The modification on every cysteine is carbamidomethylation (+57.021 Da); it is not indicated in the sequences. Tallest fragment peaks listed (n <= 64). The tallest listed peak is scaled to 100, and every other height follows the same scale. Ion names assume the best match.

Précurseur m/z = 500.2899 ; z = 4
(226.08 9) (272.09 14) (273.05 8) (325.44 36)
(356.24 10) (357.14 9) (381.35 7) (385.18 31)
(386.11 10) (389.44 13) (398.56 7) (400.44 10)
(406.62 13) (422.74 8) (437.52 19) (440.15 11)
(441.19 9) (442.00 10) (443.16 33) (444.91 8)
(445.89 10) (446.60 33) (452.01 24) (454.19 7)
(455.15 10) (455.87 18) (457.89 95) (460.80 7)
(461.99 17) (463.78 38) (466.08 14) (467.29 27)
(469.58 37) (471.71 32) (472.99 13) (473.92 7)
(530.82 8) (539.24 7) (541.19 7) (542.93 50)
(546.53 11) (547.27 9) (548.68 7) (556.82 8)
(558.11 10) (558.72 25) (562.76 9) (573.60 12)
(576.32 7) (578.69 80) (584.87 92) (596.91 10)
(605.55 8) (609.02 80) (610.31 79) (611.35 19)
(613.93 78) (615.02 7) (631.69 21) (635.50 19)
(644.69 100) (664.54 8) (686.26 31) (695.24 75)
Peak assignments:
| m/z | ion |
|---|---|
| 547.27 | y(4)+ |
| 558.72 | y(9)++ |
| 609.02 | y(10)++ |
| 644.69 | y(11)++ |
| 695.24 | y(12)++ |
| 463.78 | y(12)+++ |
| 272.09 | b(2)+ |
| 385.18 | b(3)+ |
| 610.31 | b(5)+ |
| 356.24 | b(6)++ |
| 386.11 | b(3)+ 13C |
| 611.35 | b(5)+ 13C |
Proposed peptides:
  DRIPKTATGKVQRRLVC (0.99)
Modified residues: only the fixed ones | Monoisotopic mass: 1997.1316 Da | Explained intensity: 32% | Cleavages seen: 7 of 16 | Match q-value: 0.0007 | Measured neutral mass: 1997.130 Da

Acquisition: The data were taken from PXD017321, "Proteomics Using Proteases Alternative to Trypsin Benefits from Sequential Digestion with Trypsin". The analysed material came from Schizosaccharomyces pombe OY26. Sample conditions: strain: oy26; material: whole cell lysate; extract: in-gel digest with AspN. Digestion was done with Asp-N. Spectra were recorded on LTQ Orbitrap Elite using CID fragmentation. Fragment tolerance: 0.5 m/z.